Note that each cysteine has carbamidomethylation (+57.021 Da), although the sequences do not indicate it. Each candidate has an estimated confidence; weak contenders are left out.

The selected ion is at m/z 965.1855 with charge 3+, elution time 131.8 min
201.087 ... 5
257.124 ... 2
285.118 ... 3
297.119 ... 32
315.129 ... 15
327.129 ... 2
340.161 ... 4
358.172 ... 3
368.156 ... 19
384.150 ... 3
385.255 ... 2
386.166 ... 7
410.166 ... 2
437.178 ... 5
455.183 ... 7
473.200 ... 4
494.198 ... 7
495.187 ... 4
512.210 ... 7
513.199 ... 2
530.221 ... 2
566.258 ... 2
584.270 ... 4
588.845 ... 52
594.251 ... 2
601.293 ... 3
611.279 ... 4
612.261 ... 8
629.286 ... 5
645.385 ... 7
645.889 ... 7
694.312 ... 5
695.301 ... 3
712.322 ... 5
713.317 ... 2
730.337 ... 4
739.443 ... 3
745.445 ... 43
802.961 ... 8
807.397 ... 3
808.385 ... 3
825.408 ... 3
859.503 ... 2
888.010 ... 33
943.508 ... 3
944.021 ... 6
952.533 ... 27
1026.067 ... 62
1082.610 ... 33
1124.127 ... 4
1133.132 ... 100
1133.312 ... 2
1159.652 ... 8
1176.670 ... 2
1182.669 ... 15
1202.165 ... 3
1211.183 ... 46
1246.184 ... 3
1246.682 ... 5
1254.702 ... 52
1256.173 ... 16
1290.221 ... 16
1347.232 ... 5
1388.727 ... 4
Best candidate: EANASGVTLFEGLDSILPPSRPSGLPLR
Posterior probability: 99%
PTMs: none | Elemental formula: C128H209N35O41 | Theoretical neutral mass: 2892.5345 Da | Matched intensity: 90% | Backbone bonds with an ion: 17 of 27 | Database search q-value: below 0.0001 | Precursor neutral mass: 2892.535 Da | Order taken from the database: E1-A2, S15-I16, P18-R21, P22-L25, P26-R28
Peaks accounted for:
1133.132 y21++
1026.067 y19++
588.845 y11++
1254.702 y24++
1211.183 y23++
745.445 y14++
888.010 y17++
1082.610 y20++
297.119 b3-H2O
952.533 y18++
368.156 b4-H2O
1290.221 y25++
1182.669 y22++
315.129 b3
612.261 b7-NH3
1159.652 y11-NH3
802.961 y15++
455.183 b5-H2O
645.889 y12++ 13C
512.210 b6-H2O
645.385 y12++
386.166 b4
944.021 y18-NH3++
1347.232 y26++
629.286 b7
712.322 b8-H2O
1246.682 y24-NH3++ 13C
201.087 b2
1124.127 y21-H2O++
473.200 b5
611.279 b7-H2O
730.337 b8
825.408 b9-H2O
601.293 a7
739.443 y7
358.172 a4
1202.165 y23-H2O++
1246.184 y24-NH3++
513.199 b6-NH3
713.317 b8-NH3
530.221 b6
859.503 y16++
385.255 y3
1176.670 y11
257.124 internal-ANA

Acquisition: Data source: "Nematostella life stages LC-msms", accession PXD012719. Organism(s): Nematostella vectensis. Digested with trypsin. The mass spectrometer used was Q Exactive, with HCD as the fragmentation method.